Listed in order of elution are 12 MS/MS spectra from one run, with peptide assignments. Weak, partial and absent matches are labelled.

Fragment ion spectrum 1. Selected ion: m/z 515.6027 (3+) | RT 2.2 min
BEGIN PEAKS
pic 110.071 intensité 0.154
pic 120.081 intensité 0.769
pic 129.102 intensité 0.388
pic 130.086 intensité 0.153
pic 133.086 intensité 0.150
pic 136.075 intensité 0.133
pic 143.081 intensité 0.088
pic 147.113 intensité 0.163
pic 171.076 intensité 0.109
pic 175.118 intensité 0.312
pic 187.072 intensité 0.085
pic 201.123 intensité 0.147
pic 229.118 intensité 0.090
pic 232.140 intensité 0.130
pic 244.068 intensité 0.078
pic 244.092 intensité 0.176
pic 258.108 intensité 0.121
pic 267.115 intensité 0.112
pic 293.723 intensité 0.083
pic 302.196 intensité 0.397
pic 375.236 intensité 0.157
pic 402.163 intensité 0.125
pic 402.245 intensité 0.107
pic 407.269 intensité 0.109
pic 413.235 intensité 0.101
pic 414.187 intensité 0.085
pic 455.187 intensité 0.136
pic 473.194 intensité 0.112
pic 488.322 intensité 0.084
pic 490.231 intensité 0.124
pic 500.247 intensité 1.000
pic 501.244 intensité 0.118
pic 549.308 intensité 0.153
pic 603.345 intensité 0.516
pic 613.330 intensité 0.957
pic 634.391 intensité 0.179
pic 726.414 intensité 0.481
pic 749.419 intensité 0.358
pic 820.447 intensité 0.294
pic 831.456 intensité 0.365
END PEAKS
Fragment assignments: 175.118: y1 +R | 375.236: y3 +LS | 488.322: y4 +L | 603.345: y5 +D | 831.456: y7 +DL | 402.163: b4 | 473.194: b5 +A | 455.187: b5-H2O
Best hit: (cam)-GTGEAIQDLDLLSR (prob. 0.50) / GTGE(cam)AIQDLDLLSR (prob. 0.15) / another sequence or form (prob. 0.35)
The fragments leave the site open.

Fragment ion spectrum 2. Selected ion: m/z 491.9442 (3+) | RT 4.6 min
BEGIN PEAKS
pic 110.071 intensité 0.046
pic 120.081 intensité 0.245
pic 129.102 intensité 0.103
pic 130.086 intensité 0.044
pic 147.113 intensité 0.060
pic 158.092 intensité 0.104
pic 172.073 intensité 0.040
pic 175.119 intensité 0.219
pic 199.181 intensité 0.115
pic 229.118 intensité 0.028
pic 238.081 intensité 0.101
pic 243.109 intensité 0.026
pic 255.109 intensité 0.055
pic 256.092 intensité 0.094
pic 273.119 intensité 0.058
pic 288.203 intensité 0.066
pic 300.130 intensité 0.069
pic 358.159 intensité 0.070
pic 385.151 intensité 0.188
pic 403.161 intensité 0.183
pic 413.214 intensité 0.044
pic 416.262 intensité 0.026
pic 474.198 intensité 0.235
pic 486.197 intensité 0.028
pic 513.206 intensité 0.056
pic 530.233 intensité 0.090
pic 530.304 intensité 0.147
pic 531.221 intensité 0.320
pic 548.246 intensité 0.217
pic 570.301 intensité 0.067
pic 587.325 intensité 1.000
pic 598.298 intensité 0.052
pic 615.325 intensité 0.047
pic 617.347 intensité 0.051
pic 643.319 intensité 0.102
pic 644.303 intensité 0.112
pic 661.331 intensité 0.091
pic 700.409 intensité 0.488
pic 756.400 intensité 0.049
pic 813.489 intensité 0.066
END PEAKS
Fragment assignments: 175.119: y1 +R | 288.203: y2 +I | 416.262: y3 +Q | 530.304: y4 +N | 587.325: y5 +G | 700.409: y6 +I | 813.489: y7 +I | 273.119: b2 +(cam)-QS | 548.246: b5 +FAG | 661.331: b6 +I | 570.301: y5-NH3 | 255.109: b2-H2O | 256.092: b2-NH3 | 403.161: b3-NH3 | 474.198: b4-NH3 | 530.233: b5-H2O | 531.221: b5-NH3 | 643.319: b6-H2O | 644.303: b6-NH3 | 756.400: b7-H2O | 158.092: a1 | 172.073: int. GN | 243.109: int. NQ | 300.130: int. GNQ | 413.214: int. IGNQ | 120.081: immonium F
Best hit: (cam)-QSFAGIIIGNQIR (prob. 0.55) / another sequence or form (prob. 0.45)

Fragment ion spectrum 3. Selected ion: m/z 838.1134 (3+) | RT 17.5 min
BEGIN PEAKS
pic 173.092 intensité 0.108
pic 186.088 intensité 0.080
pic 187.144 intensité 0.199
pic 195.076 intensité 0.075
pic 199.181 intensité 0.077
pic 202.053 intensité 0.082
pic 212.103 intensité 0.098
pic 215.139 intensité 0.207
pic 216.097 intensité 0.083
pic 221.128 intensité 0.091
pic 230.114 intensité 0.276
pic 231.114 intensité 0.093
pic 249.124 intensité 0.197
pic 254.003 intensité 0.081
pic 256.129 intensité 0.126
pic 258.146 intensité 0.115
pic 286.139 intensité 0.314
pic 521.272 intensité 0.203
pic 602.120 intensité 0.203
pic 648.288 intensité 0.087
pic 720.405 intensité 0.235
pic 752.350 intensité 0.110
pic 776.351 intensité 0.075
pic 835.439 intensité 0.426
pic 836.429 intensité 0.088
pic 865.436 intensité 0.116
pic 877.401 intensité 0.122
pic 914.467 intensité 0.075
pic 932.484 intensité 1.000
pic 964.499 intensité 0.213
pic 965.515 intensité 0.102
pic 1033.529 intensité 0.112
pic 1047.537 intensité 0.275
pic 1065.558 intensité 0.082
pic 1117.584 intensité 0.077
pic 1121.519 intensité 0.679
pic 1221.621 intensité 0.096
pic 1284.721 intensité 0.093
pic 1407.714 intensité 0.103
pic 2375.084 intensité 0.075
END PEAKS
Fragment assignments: 720.405: y7 | 835.439: y8 +N(deam) | 932.484: y9 +P | 1033.529: y10 +T | 752.350: b6 | 865.436: b7 +I | 964.499: b8 +V | 1065.558: b9 +T | 258.146: y2-NH3 | 1047.537: b9-H2O | 199.181: a2 | 186.088: int. GGA | 836.429: y8 M+1 | 965.515: b8 M+1
Best hit: LIC(cam)NHNIVTITSLTPN(deam)GGAFLQK (prob. 0.90)

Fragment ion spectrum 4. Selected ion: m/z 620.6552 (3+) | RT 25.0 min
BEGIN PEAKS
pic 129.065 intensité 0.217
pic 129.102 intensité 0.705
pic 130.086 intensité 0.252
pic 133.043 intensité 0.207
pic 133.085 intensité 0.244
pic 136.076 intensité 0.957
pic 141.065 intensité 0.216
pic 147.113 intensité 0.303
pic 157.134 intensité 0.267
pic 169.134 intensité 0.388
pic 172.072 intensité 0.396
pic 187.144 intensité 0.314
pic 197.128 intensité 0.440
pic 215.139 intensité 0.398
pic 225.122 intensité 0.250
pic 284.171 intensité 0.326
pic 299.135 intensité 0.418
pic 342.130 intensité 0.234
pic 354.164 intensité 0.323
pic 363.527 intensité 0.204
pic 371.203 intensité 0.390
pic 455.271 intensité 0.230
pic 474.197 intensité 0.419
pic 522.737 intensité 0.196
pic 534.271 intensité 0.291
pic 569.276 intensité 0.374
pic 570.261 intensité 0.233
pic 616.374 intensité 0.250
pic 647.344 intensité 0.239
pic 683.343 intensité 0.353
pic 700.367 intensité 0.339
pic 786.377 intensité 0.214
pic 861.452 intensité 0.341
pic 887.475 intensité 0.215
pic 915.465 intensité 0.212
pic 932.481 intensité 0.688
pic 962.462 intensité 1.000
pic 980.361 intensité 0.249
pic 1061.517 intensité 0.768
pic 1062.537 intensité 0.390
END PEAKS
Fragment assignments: 147.113: y1 +K | 284.171: y2 +H | 371.203: y3 +S | 534.271: y4 +Y | 647.344: y5 +I | 962.462: y8 +GEE | 1061.517: y9 +V | 474.197: b4 | 700.367: b6 +LL | 129.102: y1-H2O | 130.086: y1-NH3 | 354.164: y3-NH3 | 522.737: y9-NH3^2 | 569.276: b5-H2O | 570.261: b5-NH3 | 683.343: b6-NH3 | 187.144: int. TL-CO | 197.128: int. TL-H2O | 215.139: int. TL | 136.076: immonium Y | 1062.537: y9 M+1
Best hit: (cam)-SNNTLLVVGEEIYSHK (prob. 0.70) / another sequence or form (prob. 0.30)

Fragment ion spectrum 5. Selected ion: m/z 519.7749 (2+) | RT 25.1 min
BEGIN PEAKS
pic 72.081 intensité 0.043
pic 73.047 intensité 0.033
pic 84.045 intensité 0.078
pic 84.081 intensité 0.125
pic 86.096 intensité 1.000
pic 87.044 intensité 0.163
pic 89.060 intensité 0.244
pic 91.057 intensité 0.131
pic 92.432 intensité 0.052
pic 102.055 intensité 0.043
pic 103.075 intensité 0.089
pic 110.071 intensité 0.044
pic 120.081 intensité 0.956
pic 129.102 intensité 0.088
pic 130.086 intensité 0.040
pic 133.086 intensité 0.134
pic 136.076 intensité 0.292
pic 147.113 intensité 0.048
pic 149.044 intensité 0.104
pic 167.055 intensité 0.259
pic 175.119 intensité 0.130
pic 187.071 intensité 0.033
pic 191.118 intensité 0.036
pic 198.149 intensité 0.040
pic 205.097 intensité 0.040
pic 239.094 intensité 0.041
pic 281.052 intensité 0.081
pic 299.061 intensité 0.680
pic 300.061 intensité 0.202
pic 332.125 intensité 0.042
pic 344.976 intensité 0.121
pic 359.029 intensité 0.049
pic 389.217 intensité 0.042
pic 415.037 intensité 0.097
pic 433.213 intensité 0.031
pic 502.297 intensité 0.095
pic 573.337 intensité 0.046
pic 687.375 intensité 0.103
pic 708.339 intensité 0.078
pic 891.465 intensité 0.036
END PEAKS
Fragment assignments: 175.119: y1 +R | 389.217: y3 +VD | 502.297: y4 +L | 573.337: y5 +A | 687.375: y6 +N | 891.465: y8 +GF | 205.097: b2 +FG | 72.081: immonium V | 86.096: immonium L/I | 120.081: immonium F
Best hit: FGFNALVDR (prob. 0.95)

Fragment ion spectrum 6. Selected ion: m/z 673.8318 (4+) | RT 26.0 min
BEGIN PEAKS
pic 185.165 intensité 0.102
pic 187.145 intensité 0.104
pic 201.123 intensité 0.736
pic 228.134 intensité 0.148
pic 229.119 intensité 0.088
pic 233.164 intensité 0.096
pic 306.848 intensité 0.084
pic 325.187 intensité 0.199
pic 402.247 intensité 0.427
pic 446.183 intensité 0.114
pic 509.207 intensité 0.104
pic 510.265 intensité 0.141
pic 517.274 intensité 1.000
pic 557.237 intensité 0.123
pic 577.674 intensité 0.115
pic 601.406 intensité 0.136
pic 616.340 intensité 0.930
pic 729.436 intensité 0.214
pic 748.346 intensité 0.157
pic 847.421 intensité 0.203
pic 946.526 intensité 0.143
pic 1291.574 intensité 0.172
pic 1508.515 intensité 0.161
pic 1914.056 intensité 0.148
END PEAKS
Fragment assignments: 402.247: y4 | 517.274: y5 +N(deam) | 616.340: y6 +V | 729.436: y7 +L | 229.119: b2 +DL | 1291.574: b11 | 201.123: a2 | 228.134: int. QV
Best hit: DLADEYRGSFHPSNFQVLVN(deam)GGIR (prob. 0.90)

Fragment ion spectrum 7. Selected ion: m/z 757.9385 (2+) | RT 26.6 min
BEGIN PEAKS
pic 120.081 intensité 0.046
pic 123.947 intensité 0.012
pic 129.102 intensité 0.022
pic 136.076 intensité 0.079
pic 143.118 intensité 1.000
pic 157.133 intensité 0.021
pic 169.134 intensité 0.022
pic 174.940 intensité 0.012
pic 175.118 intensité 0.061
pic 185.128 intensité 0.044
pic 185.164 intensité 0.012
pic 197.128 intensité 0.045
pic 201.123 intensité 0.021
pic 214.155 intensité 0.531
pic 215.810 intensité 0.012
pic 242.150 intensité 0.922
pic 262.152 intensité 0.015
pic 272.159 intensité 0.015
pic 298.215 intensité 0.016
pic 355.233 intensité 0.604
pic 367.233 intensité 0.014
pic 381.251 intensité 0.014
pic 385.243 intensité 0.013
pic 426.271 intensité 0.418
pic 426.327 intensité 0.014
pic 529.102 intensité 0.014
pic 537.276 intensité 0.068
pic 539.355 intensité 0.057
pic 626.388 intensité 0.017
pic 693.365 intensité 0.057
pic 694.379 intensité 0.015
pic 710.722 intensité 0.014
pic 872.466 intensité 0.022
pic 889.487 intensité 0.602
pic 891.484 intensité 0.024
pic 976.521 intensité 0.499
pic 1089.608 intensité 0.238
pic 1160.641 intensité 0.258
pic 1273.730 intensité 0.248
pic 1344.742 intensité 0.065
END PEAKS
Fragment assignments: 175.118: y1 +R | 262.152: y2 +S | 537.276: y5 +GAF | 693.365: y7 +GV | 889.487: y9 +PV | 976.521: y10 +S | 1089.608: y11 +L | 1160.641: y12 +A | 1273.730: y13 +L | 242.150: b2 +(cam)-IA | 355.233: b3 +L | 426.271: b4 +A | 539.355: b5 +L | 626.388: b6 +S | 872.466: y9-NH3 | 143.118: a1 | 214.155: a2 | 157.133: int. AL-CO | 169.134: int. PV-CO | 185.128: int. AL | 197.128: int. PV | 201.123: int. LS | 272.159: int. ALS | 298.215: int. LAL | 385.243: int. LALS | 120.081: immonium F | 694.379: y7 M+1
Best hit: (cam)-IALALSPVGVGAFSR (prob. 0.75) / another sequence or form (prob. 0.25)

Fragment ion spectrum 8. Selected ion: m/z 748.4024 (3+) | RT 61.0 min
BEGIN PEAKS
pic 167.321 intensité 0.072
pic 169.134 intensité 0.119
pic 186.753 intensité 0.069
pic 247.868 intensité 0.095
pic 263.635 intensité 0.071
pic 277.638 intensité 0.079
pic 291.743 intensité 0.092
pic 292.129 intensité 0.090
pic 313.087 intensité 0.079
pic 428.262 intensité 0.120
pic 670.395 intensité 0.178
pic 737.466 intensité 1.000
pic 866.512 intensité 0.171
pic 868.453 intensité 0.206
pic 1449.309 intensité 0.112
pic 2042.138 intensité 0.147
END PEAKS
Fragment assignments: 428.262: y3 +PRR | 670.395: y5 +EI | 866.512: y15^2
Best hit: NYAYAHAVETLLNLEIPRR (prob. 0.60) / another sequence or form (prob. 0.40)

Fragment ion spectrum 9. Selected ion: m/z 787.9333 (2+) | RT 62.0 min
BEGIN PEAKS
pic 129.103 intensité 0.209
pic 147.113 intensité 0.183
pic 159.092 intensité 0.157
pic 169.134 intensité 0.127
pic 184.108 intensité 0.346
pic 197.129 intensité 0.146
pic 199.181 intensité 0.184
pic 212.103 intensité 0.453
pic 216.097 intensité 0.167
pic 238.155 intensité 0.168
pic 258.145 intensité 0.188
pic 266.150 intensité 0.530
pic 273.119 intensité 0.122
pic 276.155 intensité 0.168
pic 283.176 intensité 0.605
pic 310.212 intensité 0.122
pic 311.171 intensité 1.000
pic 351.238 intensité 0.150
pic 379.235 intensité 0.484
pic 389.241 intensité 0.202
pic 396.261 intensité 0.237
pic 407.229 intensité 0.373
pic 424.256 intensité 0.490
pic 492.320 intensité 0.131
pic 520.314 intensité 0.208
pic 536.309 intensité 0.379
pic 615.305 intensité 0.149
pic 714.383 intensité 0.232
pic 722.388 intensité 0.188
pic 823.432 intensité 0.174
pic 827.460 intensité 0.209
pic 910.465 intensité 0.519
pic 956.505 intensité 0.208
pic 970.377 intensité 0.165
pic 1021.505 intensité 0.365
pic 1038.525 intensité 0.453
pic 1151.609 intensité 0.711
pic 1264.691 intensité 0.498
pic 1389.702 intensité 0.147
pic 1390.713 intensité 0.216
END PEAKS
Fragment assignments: 147.113: y1 +K | 276.155: y2 +E | 389.241: y3 +L | 536.309: y4 +F | 722.388: y5 +W | 823.432: y6 +T | 910.465: y7 +S | 1038.525: y8 +Q | 1151.609: y9 +L | 1264.691: y10 +L | 212.103: b2 +(cam)-GP | 311.171: b3 +V | 424.256: b4 +L | 129.103: y1-H2O | 258.145: y2-H2O | 1021.505: y8-NH3 | 184.108: a2 | 283.176: a3 | 396.261: a4 | 169.134: int. PV-CO | 197.129: int. PV | 216.097: int. QS | 310.212: int. PVL | 159.092: immonium W
Best hit: (cam)-GPVLLQSTWFLEK (prob. 0.70) / another sequence or form (prob. 0.30)

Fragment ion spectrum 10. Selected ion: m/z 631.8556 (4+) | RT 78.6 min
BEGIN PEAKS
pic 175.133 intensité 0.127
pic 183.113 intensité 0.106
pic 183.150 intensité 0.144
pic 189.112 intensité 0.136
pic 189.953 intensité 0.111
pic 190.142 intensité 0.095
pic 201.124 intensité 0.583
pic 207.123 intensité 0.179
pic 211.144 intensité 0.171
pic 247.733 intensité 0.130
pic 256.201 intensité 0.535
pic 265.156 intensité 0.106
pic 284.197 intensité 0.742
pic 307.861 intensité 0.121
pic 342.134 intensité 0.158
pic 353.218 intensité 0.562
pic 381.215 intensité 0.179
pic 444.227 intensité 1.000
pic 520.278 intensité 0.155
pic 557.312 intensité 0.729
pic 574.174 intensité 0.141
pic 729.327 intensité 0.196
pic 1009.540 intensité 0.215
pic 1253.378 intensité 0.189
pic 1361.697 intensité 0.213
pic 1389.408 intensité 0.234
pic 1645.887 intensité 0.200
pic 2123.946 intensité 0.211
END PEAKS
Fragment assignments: 520.278: y5 | 284.197: b2 +(cam)-IL | 444.227: b3 +C(cam) | 557.312: b4 +L | 256.201: a2 | 183.113: int. IS-H2O | 183.150: int. LP-CO | 201.124: int. IS | 211.144: int. LP | 342.134: int. PED | 729.327: int. PEDHHI
Best hit: (cam)-ILC(cam)LPLIGIIPEDHHIISATNK (prob. 0.40) / another sequence or form (prob. 0.60)

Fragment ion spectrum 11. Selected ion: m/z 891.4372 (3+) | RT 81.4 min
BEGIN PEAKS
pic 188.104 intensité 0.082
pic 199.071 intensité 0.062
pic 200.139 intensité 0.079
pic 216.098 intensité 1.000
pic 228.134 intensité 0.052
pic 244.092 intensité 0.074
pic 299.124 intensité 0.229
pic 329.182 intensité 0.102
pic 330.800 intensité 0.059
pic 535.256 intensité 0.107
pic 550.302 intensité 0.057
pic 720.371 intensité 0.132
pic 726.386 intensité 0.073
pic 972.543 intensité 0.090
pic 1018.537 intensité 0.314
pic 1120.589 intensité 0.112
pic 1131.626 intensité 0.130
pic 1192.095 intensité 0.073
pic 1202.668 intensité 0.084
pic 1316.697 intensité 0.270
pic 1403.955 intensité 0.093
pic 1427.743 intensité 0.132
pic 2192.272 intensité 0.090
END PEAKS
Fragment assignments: 535.256: y4 | 720.371: y5 +K(cam) | 1018.537: y8 +NAL | 1131.626: y9 +I | 1202.668: y10 +A | 1316.697: y11 +N | 216.098: b2 +TN | 329.182: b3 +L | 1427.743: y12-NH3 | 199.071: b2-NH3 | 188.104: a2 | 200.139: int. NL-CO | 228.134: int. NL | 244.092: int. NE
Best hit: TNLNENDANEIQNAINALK(cam)DC(cam)IK (prob. 0.35) / another sequence or form (prob. 0.65)

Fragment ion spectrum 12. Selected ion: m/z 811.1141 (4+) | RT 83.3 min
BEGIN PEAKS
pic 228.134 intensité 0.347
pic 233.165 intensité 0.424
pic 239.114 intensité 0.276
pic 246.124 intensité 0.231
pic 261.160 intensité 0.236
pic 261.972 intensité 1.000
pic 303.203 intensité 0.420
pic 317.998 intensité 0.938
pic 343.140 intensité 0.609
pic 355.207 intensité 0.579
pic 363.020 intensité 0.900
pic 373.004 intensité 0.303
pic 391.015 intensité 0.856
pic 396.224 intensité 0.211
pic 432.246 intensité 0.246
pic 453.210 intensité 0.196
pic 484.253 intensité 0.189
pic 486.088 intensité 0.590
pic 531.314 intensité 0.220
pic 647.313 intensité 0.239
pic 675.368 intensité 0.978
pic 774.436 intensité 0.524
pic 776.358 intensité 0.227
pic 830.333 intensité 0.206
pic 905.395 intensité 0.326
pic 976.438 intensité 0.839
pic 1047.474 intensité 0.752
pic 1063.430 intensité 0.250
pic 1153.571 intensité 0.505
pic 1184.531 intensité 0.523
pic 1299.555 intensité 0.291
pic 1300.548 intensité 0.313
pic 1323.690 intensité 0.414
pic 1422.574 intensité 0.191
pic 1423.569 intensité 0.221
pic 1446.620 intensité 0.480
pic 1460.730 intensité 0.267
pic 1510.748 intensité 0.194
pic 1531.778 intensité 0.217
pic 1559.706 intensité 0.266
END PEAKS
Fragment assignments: 355.207: y3 +HAK | 484.253: y4 +E | 647.313: y5 +Y | 776.358: y6 +E | 905.395: y7 +E | 453.210: y7^2 | 976.438: y8 +A | 1047.474: y9 +A | 1184.531: y10 +H | 1299.555: y11 +D | 1446.620: y12 +F | 1559.706: y13 +L | 1422.574: b13 | 343.140: b3-H2O | 1300.548: y11 M+1 | 1423.569: b13 M+1
Best hit: SSWC(cam)YTHSLDGAGLFLFDHAAEEYEHAK (prob. 0.90)

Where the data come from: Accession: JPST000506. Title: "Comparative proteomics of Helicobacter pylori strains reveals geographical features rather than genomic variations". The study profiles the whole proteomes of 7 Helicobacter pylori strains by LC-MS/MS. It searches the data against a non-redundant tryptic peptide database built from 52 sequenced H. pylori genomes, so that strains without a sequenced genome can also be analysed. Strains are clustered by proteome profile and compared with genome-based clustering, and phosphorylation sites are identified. Conditions of this sample: organism: Helicobacter pylori. The proteins were cleaved with trypsin.